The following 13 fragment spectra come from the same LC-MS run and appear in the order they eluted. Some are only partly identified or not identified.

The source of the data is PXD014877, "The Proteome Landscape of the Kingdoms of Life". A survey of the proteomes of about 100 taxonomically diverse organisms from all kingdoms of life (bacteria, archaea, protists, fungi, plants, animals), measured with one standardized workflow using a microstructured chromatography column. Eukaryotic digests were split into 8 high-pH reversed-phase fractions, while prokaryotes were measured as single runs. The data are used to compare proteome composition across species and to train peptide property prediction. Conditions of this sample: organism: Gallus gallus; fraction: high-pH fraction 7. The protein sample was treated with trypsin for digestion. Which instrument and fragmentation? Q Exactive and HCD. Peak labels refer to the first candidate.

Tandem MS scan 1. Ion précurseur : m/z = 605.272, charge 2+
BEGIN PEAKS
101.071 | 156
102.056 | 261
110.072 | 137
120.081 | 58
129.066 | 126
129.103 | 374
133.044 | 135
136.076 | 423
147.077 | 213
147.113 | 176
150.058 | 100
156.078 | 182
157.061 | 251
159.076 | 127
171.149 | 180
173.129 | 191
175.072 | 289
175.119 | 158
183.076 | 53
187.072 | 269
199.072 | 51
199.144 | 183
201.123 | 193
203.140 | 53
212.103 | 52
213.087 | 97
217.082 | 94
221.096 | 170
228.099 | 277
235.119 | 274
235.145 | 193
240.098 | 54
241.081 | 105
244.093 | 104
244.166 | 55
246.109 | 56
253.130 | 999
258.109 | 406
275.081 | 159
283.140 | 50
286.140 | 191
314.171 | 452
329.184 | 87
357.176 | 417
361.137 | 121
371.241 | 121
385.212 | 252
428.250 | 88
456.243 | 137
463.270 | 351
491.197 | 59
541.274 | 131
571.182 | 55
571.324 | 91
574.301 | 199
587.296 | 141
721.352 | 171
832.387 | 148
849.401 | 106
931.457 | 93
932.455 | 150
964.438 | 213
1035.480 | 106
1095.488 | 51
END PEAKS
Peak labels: y2 253.130, y4 463.270, b2 175.072, b3-18 228.099, y2-18 235.119, Imm-E 102.056, b2-18 157.061, a2 147.077, y8 964.438, y5-18 574.301, y1 156.078, y6 721.352, Imm-Q 101.071, y7-17 832.387, Imm-H 110.072, b4 361.137, y9 1035.480, y7 849.401, b3 246.109
Candidate peptides:
* SSADQEEPLPH	0.99
Chemical formula: C50H76N14O21

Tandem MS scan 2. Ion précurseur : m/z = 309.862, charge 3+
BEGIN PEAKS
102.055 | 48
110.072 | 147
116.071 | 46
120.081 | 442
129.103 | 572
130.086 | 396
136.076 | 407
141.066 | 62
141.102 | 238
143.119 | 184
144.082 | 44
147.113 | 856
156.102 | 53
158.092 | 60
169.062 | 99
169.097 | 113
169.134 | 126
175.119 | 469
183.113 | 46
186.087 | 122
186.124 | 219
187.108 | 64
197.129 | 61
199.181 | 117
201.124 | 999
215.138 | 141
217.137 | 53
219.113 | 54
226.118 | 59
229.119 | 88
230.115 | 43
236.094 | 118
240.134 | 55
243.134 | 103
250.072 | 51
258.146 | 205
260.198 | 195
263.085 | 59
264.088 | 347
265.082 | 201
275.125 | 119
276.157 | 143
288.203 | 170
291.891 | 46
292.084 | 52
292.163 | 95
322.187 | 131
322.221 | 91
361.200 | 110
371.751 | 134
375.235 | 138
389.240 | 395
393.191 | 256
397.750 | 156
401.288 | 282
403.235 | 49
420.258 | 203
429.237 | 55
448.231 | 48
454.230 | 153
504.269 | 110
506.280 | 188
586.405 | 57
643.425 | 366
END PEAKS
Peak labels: y1 175.119, y5 643.425, y3 401.288, y7-17^2 420.258, y2 288.203, y6^2 371.751, b2 186.087, b2-17 169.062, a2 158.092, y4 586.405
Candidate peptides:
* ANVGK[+57.0215]LLR	0.90
Chemical formula: C40H74N14O11

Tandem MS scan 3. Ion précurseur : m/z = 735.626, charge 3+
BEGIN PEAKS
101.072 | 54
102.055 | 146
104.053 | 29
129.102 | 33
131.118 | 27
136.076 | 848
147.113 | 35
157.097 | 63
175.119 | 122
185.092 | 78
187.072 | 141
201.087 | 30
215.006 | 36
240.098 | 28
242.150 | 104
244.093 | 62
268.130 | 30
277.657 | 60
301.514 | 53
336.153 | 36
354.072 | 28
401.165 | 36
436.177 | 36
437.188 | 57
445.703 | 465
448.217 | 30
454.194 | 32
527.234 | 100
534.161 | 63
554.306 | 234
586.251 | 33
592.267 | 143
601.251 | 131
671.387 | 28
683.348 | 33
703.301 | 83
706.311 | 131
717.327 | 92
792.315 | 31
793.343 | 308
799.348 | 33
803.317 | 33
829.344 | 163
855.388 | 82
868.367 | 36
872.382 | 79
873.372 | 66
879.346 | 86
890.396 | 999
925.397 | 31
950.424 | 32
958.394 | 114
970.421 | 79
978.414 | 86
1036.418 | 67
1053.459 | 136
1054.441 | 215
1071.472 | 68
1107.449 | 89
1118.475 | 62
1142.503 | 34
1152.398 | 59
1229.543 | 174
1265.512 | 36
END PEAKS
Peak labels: y9 890.396, Imm-Y 136.076, y9^2 445.703, y8 793.343, b11-98 1054.441, Imm-E 102.055, y6 592.267, b2 187.072, y10 1053.459, y7 706.311, y1 175.119, y10^2 527.234, y9-18 872.382, int(PS) 185.092, y9-17 873.372, b5-18 534.161, int(PS-28) 157.097, b11 1152.398, y9-17^2 437.188, int(PSTD) 401.165, b5-98 454.194, b10-98 925.397, y4 448.217, int(AE) 201.087, y5^2 268.130, b3 354.072
Candidate peptides:
* DAS[+79.9663]PTPSTDAEYPSNGSSADR	0.90
Chemical formula: C85H130N25O42P; Species: Gallus gallus

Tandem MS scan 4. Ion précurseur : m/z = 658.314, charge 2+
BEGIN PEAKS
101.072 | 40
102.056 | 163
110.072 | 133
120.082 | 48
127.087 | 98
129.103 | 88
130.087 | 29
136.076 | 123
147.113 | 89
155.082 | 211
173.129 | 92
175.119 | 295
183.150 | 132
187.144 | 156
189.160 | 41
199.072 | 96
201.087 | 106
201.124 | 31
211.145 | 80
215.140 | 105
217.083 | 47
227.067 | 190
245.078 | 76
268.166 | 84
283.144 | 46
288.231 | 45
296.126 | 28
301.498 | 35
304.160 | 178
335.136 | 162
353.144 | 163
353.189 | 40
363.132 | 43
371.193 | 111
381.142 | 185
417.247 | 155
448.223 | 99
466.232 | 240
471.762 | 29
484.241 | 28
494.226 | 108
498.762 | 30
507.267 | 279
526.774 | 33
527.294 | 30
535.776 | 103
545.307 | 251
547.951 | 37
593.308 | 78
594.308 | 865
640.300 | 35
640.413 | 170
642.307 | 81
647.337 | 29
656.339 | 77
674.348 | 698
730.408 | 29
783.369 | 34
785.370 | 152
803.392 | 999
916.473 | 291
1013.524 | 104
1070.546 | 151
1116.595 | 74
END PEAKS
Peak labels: y6 803.392, y5 674.348, y1 175.119, y7 916.473, y8^2 507.267, y4 545.307, int(GP) 155.082, b2-18 227.067, b4-18 381.142, y2 304.160, a1 102.056, y3 417.247, y6-18 785.370, y9 1070.546, int(PL-28) 183.150, int(EQI) 371.193, b5-18 494.226, y8 1013.524, y9^2 535.776, int(GP-28) 127.087, int(GPL) 268.166, int(PL) 211.145, y5-18 656.339, b2 245.078, a2 217.083, Imm-Q 101.072, y9-18^2 526.774, y4-18 527.294, y8-17^2 498.762
Candidate peptides:
* EDGPLEEQIER at M+1	0.99
Chemical formula: C54H87N15O23; Species: Gallus gallus

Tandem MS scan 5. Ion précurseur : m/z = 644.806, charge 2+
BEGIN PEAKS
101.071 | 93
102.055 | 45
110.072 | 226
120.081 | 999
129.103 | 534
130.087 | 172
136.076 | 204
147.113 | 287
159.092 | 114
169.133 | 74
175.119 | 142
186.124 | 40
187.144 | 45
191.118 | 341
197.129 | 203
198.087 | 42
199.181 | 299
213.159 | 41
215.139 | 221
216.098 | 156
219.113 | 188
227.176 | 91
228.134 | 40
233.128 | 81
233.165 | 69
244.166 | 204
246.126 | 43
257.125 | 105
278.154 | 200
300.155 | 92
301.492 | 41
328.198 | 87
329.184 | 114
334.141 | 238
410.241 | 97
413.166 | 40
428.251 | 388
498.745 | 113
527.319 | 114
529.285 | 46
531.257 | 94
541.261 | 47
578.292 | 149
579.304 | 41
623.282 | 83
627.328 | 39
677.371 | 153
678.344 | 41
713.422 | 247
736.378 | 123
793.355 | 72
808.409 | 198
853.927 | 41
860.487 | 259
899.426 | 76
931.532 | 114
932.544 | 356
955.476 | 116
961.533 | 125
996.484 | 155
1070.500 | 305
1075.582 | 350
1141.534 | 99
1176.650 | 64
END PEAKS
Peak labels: Imm-F 120.081, y1-18 129.103, a2 191.118, y8 1070.500, y1 147.113, b3 334.141, y2 278.154, y6 808.409, b2 219.113, y1-17 130.087, y5 677.371, y4 578.292, y7 955.476, y9 1141.534, int(MVK[+57.0215]D) 531.257
Candidate peptides:
* FADFMVK[+57.0215]DMK	0.70

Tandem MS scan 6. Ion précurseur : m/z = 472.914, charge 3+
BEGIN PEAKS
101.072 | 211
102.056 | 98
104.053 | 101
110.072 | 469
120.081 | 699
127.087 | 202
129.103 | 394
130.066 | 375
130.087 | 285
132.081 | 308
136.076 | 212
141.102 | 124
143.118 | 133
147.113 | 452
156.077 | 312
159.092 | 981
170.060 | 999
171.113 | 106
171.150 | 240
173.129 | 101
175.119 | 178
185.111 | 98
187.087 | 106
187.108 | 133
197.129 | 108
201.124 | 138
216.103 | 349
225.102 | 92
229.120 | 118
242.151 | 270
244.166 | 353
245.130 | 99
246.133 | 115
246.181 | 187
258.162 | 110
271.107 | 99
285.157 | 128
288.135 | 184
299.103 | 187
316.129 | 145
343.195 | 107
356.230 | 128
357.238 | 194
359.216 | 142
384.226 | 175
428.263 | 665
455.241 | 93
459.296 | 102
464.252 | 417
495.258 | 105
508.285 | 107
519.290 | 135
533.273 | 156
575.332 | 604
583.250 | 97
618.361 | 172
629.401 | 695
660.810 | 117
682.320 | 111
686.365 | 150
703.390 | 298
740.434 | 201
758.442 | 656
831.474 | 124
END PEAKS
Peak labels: Imm-F 120.081, y1 147.113, y1-18 129.103, y2 244.166, y1-17 130.087, Imm-Y 136.076, Imm-Q 101.072, b4 533.273, y4-17^2 246.133, b2-18 258.162, y4 508.285, Imm-E 102.056
Candidate peptides:
* KFQELDFTYPK at M+1	0.65

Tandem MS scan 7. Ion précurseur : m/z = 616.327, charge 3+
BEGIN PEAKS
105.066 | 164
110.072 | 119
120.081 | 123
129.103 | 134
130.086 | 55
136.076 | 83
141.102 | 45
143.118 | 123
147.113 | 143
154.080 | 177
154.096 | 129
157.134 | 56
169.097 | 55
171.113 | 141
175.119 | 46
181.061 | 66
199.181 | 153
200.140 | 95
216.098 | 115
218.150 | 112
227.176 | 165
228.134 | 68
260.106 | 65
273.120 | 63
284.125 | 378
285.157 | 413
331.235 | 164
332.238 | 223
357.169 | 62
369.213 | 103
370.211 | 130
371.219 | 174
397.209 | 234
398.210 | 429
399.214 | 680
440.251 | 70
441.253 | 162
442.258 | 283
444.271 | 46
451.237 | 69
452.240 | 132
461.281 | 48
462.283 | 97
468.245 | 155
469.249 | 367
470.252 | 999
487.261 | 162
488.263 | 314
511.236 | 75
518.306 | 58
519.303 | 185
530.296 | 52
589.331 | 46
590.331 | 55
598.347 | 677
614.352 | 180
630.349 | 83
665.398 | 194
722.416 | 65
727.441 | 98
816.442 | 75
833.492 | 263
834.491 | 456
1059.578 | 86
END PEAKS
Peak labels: y1 147.113, y1-18 129.103, b2 216.098, y9 1059.578, y11^2 630.349, y15^2 816.442, y13^2 722.416, b3 273.120, y1-17 130.086, y9^2 530.296, y7^2 444.271, y5 589.331
Candidate peptides:
* SQGMALSLGDK[+57.0215]INLSQK	0.40

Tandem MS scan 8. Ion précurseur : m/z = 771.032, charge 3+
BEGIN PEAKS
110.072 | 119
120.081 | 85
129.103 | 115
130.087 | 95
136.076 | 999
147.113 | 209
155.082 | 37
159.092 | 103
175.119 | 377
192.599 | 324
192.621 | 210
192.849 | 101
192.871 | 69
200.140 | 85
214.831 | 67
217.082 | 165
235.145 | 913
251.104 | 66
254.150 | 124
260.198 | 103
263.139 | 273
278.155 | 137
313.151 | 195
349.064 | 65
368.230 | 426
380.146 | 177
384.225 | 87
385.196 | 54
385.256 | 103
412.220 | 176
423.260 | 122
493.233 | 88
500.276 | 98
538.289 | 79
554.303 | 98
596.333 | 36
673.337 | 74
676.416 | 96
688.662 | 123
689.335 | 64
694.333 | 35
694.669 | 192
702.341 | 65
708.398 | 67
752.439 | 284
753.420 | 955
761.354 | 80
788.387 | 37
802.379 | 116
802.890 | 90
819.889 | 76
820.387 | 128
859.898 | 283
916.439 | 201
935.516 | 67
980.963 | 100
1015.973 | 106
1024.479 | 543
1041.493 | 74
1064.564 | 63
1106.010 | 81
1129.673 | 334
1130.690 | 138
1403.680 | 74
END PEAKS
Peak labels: Imm-Y 136.076, a2 235.145, y18^2 1024.479, y15^2 859.898, b2 263.139, y1 147.113, y16^2 916.439, int(YSE) 380.146, int(SE) 217.082, y3 423.260, Imm-H 110.072, y14^2 802.379, y1-18 129.103, y18-17^2 1015.973, y2 260.198, y17^2 980.963, y1-17 130.087, int(YSEI) 493.233, y19^2 1106.010, y4 538.289, y12 1403.680, y6 708.398, y8 935.516, int(YS) 251.104, y12^2 702.341, y9 1064.564
Candidate peptides:
* VYSEIDAESDHENLGIDYIK at M+1	0.99
Chemical formula: C101H152N24O38

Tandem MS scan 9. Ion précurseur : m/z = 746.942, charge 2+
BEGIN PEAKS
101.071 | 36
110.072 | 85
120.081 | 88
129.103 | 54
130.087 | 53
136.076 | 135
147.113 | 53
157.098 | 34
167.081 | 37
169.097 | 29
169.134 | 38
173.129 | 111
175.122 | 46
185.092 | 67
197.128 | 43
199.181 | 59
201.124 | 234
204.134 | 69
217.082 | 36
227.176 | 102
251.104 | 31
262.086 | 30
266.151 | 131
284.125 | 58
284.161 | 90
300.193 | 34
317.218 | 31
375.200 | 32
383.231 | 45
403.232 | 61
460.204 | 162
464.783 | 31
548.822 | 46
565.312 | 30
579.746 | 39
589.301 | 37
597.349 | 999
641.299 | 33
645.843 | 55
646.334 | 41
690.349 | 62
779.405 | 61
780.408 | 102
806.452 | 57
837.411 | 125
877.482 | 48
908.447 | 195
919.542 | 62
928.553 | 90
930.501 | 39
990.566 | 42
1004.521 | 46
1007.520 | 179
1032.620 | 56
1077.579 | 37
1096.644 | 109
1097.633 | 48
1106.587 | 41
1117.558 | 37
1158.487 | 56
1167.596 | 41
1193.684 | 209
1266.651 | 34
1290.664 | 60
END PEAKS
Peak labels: y13^2 597.349, b2 201.124, y13 1193.684, int(PPA) 266.151, a2 173.129, y12 1096.644, y10 928.553, y2 204.134, y1-18 129.103, y1-17 130.087, y1 147.113, y12^2 548.822, int(VP) 197.128, int(VP-28) 169.134, b12 1077.579, b3 300.193, int(GV) 157.098, y3 317.218, y10^2 464.783, int(PA) 169.097
Candidate peptides:
* TVVPPAPLSASGVLGK	0.99
Chemical formula: C68H117N17O20; Species: Gallus gallus

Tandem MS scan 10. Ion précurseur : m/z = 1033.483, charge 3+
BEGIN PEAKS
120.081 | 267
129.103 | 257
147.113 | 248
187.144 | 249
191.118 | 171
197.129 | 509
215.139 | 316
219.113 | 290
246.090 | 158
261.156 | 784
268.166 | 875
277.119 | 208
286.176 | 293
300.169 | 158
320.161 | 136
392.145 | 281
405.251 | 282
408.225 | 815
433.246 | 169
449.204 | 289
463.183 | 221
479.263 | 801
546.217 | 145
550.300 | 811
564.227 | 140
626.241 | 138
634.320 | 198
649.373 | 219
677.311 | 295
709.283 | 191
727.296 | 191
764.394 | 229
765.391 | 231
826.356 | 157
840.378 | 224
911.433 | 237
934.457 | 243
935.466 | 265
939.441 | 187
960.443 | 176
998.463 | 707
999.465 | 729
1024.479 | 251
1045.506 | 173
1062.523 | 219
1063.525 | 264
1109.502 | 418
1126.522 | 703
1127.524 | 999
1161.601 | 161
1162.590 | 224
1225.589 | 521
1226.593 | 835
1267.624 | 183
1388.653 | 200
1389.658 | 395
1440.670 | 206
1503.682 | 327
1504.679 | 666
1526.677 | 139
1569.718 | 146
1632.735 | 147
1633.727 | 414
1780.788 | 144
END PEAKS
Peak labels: y10 iso1 1127.524, int(ITA-18) 268.166, y11 iso1 1226.593, y3 408.225, y5 550.300, y4 479.263, y2 261.156, y26^3 999.465, y9 998.463, y10 1126.522, y13 iso1 1504.679, y11 1225.589, int(IT-18) 197.129, y10-17 1109.502, y14 iso1 1633.727, y12 iso1 1389.658, y13 1503.682, int(IT) 215.139, int(ITA) 286.176, int(AF) 219.113, int(TAFE) 449.204, int(FED) 392.145, Imm-F 120.081, y10-64 iso1 1063.525, a2 129.103, y18-17^2 1024.479, int(IT-28) 187.144, y1 147.113, y8 911.433, y7 764.394, int(AFED) 463.183, y10-64 1062.523, y6 649.373, int(FE) 277.119, y12 1388.653, int(AF-28) 191.118, int(ITAF) 433.246, y14 1632.735, int(TAF) 320.161
Candidate peptides:
* VGTDMLEERITAFEDYVQSM[+15.9949]DVAAFNK at M+3	0.99
Chemical formula: C134H207N33O47S2

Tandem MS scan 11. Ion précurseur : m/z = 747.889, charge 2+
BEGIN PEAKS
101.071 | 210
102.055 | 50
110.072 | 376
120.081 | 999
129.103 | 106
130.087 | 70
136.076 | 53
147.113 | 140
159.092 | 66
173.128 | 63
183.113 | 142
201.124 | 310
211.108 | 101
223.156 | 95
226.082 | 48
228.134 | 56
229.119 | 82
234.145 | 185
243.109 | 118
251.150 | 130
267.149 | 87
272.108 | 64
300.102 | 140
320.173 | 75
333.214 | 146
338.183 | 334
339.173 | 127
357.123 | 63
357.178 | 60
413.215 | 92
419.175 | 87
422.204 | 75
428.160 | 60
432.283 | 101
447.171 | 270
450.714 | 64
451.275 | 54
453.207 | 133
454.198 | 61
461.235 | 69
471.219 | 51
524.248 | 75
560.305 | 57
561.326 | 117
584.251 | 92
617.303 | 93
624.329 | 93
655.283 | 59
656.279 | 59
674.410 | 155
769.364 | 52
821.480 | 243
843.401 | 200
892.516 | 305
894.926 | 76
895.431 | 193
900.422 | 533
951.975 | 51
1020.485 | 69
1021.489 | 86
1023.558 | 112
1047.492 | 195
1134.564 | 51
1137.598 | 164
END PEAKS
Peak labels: Imm-F 120.081, a2 201.124, y8 892.516, y7 821.480, Imm-Q 101.071, y2 234.145, y10 1137.598, y6 674.410, y3 333.214, y1 147.113, b4-18 453.207, int(QN) 243.109, y5 561.326, y9 1023.558, y1-18 129.103, b2-18 211.108, y4 432.283, y11-18^2 624.329, b5-18 584.251, b2 229.119, y1-17 130.087, b4-17 454.198, b3 357.178, b6-18 655.283, int(VQ) 228.134, b4 471.219, a1 102.055
Candidate peptides:
* EVQNMAFLEVVSK at M+1	0.99
Chemical formula: C66H108N16O21S

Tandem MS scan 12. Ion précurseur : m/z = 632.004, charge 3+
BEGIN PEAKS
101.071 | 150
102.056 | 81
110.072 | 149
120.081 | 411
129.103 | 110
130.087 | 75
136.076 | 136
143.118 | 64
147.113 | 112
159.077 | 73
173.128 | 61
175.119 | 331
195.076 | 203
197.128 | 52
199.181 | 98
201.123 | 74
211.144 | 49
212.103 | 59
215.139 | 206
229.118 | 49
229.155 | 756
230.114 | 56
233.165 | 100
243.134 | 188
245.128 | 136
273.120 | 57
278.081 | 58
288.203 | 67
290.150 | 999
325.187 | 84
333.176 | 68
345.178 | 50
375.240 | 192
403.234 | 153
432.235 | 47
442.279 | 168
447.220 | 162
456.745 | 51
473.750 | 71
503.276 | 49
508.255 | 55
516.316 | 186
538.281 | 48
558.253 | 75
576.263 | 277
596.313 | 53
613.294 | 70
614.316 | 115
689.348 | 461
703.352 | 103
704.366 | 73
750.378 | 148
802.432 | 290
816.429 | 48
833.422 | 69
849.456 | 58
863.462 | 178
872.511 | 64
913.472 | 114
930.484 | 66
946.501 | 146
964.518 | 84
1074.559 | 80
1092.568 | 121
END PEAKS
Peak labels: y5 689.348, y6 802.432, y4 576.263, a2 215.139, b2 243.134, b8 863.462, y3 447.220, Imm-Q 101.071, Imm-H 110.072, b7 750.378, b9-18 946.501, b10 1092.568, y7-17 913.472, y1 147.113, y1-18 129.103, b9 964.518, Imm-E 102.056, b10-18 1074.559, y1-17 130.087, y4-18 558.253, b9-18^2 473.750, y2 333.176, y7 930.484, y7-18^2 456.745, y5^2 345.178, b10-17^2 538.281, b8^2 432.235
Candidate peptides:
* LEIAHADLTQLLENE[+57.0215]K	0.90
Chemical formula: C82H136N22O29; Species: Gallus gallus

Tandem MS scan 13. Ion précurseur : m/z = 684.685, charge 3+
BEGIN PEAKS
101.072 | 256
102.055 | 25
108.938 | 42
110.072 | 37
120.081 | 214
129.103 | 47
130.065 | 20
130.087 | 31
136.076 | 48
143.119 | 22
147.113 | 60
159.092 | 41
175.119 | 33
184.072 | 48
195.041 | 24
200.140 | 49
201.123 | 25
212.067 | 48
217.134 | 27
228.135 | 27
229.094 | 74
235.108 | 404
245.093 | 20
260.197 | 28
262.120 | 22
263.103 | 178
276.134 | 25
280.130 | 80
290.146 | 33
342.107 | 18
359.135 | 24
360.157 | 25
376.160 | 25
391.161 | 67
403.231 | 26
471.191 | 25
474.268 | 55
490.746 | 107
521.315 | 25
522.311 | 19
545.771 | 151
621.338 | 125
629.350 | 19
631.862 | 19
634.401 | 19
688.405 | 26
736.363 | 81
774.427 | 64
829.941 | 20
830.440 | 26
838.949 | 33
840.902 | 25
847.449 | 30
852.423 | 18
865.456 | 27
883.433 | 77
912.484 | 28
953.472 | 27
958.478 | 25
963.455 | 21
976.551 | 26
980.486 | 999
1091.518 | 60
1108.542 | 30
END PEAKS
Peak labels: Imm-F 120.081, b2 229.094, y13^2 774.427, y1 147.113, b2-17 212.067, y1-18 129.103, y14^2 838.949, y1-17 130.087, y2 260.197, y15^2 912.484, b16^2 953.472, y8 976.551, y14-17^2 830.440, y11^2 688.405, Imm-E 102.055, b3 376.160, y4 521.315, b3-17 359.135, y14-18^2 829.941, y10^2 631.862, y5 634.401
Candidate peptides:
* NNFEGDLTK[+57.0215]DNLLNFIK	0.75